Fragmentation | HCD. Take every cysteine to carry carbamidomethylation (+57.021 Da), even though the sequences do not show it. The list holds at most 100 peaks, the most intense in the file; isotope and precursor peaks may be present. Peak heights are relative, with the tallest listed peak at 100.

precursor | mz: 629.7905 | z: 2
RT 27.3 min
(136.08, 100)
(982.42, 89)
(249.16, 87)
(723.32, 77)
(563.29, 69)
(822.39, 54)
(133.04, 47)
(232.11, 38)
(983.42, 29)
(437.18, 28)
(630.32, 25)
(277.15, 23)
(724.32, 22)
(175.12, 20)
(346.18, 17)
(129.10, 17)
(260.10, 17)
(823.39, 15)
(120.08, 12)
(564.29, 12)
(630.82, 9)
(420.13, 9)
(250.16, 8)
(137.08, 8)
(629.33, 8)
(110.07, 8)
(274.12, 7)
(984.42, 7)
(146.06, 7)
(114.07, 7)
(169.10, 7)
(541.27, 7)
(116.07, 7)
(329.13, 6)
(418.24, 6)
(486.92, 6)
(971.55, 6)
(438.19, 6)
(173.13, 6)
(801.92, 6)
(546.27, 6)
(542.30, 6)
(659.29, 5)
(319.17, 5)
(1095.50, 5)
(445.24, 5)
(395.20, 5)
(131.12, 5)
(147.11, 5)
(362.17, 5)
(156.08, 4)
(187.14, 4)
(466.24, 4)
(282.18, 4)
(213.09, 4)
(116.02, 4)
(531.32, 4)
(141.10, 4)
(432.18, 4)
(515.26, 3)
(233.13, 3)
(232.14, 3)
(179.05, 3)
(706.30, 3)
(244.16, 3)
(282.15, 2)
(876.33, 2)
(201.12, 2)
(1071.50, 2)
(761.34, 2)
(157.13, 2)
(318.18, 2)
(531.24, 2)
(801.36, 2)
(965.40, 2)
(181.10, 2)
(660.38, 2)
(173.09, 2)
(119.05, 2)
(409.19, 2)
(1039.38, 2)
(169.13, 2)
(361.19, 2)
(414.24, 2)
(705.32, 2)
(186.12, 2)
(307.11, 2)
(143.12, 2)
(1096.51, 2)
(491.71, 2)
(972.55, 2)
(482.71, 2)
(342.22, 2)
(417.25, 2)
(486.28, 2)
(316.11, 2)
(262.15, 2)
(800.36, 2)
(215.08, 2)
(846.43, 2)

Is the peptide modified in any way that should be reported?
Nope.

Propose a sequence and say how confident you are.
YLCVCPAGYR (confident, 99%)

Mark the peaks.
mz,ion
133.04,Imm-C(cam)
136.08,Imm-Y
137.08,Imm-Y 13C
141.10,int. PA-CO
169.10,int. PA
175.12,y1
232.11,int. CV-CO
249.16,a2
250.16,a2 13C
260.10,int. CV
274.12,int. LC
277.15,b2
282.15,y5++
329.13,int. CPA
362.17,y6++
395.20,y3
409.19,a3
420.13,int. CVC
437.18,b3
438.19,b3 13C
466.24,y4
491.71,y8++
546.27,y5-NH3
563.29,y5
564.29,y5 13C
706.30,y6-NH3
723.32,y6
724.32,y6 13C
822.39,y7
823.39,y7 13C
965.40,y8-NH3
982.42,y8
983.42,y8 13C
984.42,y8 13C2
1095.50,y9
1096.51,y9 13C

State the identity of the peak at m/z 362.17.
The annotation at m/z 362.17 is y6++, which stands for the last 6 residues (CPAGYR), charge 2+.

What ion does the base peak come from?
The identity of the m/z 136.08 peak is Imm-Y: the immonium ion of tyrosine.

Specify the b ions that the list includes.
b2 and b3.

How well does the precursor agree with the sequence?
+2.4 ppm, based on a calculated m/z of 629.7890.